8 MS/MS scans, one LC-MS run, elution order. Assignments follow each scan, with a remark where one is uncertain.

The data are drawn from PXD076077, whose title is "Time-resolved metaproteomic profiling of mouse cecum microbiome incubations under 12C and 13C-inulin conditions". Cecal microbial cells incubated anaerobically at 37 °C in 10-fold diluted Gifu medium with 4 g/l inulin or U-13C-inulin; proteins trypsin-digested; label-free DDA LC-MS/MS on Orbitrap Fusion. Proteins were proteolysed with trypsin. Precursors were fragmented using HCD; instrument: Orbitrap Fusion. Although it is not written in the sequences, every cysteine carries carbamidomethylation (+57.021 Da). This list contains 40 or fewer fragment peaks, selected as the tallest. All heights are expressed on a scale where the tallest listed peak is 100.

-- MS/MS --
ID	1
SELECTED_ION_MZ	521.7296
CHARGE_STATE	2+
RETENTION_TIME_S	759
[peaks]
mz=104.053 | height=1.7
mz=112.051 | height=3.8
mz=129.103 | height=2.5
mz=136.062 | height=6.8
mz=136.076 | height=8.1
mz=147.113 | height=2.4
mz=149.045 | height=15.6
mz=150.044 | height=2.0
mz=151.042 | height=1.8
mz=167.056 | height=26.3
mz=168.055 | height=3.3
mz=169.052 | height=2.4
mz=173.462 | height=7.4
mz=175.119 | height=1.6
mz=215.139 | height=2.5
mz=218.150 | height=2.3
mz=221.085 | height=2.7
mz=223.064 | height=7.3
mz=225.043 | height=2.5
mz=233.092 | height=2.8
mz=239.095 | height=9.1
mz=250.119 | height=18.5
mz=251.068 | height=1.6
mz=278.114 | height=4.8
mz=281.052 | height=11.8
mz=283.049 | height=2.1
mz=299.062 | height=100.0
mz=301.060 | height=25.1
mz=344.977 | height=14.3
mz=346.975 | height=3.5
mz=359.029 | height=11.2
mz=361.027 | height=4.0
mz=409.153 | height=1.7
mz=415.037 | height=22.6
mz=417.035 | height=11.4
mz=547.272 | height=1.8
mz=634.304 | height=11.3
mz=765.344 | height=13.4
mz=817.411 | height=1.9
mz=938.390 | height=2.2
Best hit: NFM[+15.9949]SAEEAK, moderate, 70%; alternatively other, very low, 30%
Annotation:
- 147.113: y1
- 218.150: y2
- 547.272: y5
- 634.304: y6
- 409.153: b3
- 129.103: y1-H2O
- 104.053: imm(M)

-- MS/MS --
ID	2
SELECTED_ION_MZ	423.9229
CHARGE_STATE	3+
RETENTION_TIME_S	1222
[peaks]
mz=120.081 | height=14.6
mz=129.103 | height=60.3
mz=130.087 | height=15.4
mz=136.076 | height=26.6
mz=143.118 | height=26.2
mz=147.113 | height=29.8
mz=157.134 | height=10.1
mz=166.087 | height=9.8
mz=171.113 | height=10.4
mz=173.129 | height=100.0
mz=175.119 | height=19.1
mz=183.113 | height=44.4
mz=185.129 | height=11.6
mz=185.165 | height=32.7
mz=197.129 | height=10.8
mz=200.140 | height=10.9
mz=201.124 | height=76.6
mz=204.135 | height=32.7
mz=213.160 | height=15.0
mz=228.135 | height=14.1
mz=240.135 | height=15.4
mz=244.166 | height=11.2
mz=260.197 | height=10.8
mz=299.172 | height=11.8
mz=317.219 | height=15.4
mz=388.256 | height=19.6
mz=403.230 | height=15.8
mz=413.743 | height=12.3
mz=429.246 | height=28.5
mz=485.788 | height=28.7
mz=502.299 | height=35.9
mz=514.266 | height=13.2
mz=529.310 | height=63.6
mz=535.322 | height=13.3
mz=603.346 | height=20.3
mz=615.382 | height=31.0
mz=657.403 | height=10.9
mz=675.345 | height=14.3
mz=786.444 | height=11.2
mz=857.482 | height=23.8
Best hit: SLVIAEKPSVGR[+14.0157], low, 40%; alternatively other, low, 60%
Annotation:
- 529.310: y5
- 657.403: y6
- 786.444: y7
- 857.482: y8
- 429.246: y8++
- 485.788: y9++
- 535.322: y10++
- 201.124: b2
- 183.113: b2-H2O
- 173.129: a2
- 157.134: int. IA-CO
- 185.129: int. IA
- 185.165: int. LV-CO
- 213.160: int. LV

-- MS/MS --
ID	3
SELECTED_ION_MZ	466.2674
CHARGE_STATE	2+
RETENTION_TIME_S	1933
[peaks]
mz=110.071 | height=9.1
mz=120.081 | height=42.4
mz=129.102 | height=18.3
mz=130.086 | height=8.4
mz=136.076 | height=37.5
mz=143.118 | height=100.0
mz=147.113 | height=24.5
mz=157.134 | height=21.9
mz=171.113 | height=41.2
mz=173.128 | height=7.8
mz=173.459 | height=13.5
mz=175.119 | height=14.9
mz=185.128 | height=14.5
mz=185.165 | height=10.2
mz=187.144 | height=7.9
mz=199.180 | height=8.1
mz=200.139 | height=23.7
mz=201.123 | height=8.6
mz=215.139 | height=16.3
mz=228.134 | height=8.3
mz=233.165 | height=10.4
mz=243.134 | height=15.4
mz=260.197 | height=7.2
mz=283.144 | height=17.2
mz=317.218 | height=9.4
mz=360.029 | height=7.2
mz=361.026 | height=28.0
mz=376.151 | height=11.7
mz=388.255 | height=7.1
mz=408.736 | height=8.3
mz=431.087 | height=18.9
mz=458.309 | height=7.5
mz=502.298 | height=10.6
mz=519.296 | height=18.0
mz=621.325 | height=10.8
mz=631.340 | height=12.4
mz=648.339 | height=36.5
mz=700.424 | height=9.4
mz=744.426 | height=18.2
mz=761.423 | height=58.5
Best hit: AVIEMAGIK, very high, 99%
Formula: C41H74N10O12S | Calculated monoisotopic mass: 930.5208 Da | Mass error: -0.6 ppm | Residues whose order the peaks leave open: A1-V2
Annotation:
- 147.113: y1
- 260.197: y2
- 317.218: y3
- 388.255: y4
- 519.296: y5
- 648.339: y6
- 761.423: y7
- 171.113: b2
- 129.102: y1-H2O
- 130.086: y1-NH3
- 143.118: a2
- 215.139: int. IE-CO
- 243.134: int. IE

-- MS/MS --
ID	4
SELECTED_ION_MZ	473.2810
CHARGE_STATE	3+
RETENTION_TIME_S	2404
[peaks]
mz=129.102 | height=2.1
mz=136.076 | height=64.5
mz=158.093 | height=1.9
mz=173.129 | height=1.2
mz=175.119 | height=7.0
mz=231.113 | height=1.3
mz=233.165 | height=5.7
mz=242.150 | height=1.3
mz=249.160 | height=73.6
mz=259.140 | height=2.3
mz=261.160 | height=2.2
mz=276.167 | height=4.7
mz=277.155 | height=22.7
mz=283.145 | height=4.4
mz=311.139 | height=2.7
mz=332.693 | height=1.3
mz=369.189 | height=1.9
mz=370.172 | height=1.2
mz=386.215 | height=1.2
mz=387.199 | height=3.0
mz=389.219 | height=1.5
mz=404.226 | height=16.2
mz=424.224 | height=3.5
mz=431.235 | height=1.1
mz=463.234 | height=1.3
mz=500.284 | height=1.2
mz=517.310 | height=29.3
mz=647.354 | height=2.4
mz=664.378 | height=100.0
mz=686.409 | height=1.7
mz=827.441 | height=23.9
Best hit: YDVILKPVITEK, low, 55%; alternatively other, low, 45%
Annotation:
- 686.409: y6
- 129.102: y1-H2O
- 136.076: imm(Y)

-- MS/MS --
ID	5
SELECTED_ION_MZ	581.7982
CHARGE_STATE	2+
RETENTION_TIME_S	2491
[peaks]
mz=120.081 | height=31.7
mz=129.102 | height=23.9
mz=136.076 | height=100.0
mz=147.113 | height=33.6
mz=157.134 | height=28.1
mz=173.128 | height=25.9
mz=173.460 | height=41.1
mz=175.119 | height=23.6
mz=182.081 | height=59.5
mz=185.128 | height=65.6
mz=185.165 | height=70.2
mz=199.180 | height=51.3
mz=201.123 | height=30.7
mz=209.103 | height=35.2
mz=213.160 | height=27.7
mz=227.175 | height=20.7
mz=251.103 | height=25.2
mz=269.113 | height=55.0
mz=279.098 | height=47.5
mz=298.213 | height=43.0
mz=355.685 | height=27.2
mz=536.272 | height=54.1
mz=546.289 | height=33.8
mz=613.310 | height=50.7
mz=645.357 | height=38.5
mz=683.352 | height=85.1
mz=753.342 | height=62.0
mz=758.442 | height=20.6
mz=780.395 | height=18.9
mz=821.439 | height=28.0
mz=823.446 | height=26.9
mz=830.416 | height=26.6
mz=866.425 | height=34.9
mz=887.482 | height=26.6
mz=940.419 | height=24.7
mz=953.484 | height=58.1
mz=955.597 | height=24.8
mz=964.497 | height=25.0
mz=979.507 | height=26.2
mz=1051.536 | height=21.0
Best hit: AGHAYIPIASY, very high, 98%
Formula: C55H79N13O15 | Calculated monoisotopic mass: 1161.5819 Da | Mass error: -0.0 ppm | Residues whose order the peaks leave open: A1-I6
Annotation:
- 182.081: y1
- 269.113: y2
- 613.310: b6
- 355.685: b7++
- 823.446: b8
- 251.103: y2-H2O
- 645.357: y6-H2O
- 136.076: imm(Y)

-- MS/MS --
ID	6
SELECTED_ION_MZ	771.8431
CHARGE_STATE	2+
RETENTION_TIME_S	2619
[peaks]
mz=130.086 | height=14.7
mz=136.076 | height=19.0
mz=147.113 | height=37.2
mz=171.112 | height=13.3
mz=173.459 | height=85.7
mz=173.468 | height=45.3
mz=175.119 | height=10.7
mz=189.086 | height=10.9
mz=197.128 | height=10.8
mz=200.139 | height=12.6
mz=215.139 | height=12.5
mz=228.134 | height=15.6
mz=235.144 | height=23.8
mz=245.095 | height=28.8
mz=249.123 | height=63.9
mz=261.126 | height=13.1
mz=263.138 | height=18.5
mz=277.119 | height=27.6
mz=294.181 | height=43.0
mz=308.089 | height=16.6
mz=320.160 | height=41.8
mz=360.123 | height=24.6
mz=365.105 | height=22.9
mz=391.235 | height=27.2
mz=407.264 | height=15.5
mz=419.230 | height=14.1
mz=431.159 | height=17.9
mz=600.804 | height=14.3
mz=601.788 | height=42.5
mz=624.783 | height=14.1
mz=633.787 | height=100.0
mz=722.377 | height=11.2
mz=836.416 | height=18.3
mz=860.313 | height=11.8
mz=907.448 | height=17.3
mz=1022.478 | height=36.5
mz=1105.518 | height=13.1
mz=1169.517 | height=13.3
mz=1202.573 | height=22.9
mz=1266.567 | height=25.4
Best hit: FEPM[+15.9949]DANGE[+14.0157]EVFK, very low, 35%; alternatively FEPM[+15.9949]DANGEE[+14.0157]VFK, very low, 35%; alternatively other, very low, 30%
Same sequence; the site is what is uncertain.
Annotation for the leading candidate:
- 147.113: y1
- 294.181: y2
- 722.377: y6
- 836.416: y7
- 907.448: y8
- 1022.478: y9
- 1169.517: y10
- 1266.567: y11
- 633.787: y11++
- 277.119: b2
- 130.086: y1-NH3
- 1105.518: y10-CH4SO
- 1202.573: y11-CH4SO
- 601.788: y11-CH4SO++
- 624.783: y11-H2O++
- 249.123: a2
- 245.095: int. PM[+15.9949]
- 360.123: int. PM[+15.9949]D
- 431.159: int. PM[+15.9949]DA

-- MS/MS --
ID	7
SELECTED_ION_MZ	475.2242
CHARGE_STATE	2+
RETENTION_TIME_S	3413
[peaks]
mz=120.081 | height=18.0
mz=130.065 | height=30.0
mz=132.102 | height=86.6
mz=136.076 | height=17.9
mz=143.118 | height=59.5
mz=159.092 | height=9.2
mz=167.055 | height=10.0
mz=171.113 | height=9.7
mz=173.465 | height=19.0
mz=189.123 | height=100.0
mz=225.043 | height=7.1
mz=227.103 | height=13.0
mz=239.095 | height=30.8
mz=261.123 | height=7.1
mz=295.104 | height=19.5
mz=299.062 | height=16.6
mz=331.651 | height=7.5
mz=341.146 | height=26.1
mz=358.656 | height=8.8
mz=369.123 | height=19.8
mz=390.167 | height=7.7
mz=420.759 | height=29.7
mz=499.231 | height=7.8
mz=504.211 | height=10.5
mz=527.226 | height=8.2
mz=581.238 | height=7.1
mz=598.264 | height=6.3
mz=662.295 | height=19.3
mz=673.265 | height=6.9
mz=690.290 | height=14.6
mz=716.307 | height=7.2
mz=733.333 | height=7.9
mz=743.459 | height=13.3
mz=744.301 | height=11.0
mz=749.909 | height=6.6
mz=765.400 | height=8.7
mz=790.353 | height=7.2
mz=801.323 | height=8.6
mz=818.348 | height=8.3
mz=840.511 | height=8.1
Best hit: YPENWAGL, very high, 99%
Formula: C45H60N10O13 | Calculated monoisotopic mass: 948.4341 Da | Mass error: -0.3 ppm | Residues whose order the peaks leave open: Y1-P2
Annotation:
- 132.102: y1
- 189.123: y2
- 261.123: b2
- 390.167: b3
- 504.211: b4
- 690.290: b5
- 818.348: b7
- 171.113: y2-H2O
- 673.265: b5-NH3
- 744.301: b6-NH3
- 801.323: b7-NH3
- 662.295: a5
- 790.353: a7
- 341.146: int. PEN
- 527.226: int. PENW
- 598.264: int. PENWA
- 136.076: imm(Y)
- 159.092: imm(W)

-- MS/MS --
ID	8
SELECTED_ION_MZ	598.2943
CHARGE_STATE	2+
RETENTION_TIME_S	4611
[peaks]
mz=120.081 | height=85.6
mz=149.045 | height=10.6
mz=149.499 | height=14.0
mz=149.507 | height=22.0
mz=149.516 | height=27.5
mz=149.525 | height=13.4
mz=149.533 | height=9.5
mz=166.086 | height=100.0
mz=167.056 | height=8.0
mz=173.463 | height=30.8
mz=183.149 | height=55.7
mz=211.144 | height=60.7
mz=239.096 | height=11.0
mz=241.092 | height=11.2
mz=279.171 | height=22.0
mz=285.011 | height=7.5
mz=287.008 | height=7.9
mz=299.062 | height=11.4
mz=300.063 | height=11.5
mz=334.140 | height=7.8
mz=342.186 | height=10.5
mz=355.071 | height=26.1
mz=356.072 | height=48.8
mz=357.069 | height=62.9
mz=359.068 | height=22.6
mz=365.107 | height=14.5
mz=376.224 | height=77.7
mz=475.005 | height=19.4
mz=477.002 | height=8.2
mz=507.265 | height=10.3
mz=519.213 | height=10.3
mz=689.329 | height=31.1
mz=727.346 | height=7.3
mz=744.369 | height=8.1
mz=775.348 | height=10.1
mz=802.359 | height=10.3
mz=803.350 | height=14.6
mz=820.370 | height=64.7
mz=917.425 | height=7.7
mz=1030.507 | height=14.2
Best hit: LGFEGGQMPLF, moderate, 80%; alternatively other, very low, 20%
Annotation:
- 166.086: y1
- 279.171: y2
- 376.224: y3
- 507.265: y4
- 689.329: b7
- 820.370: b8
- 917.425: b9
- 1030.507: b10
- 802.359: b8-H2O
- 803.350: b8-NH3
- 183.149: int. PL-CO
- 211.144: int. PL
- 334.140: int. GFE
- 342.186: int. MPL
- 120.081: imm(F)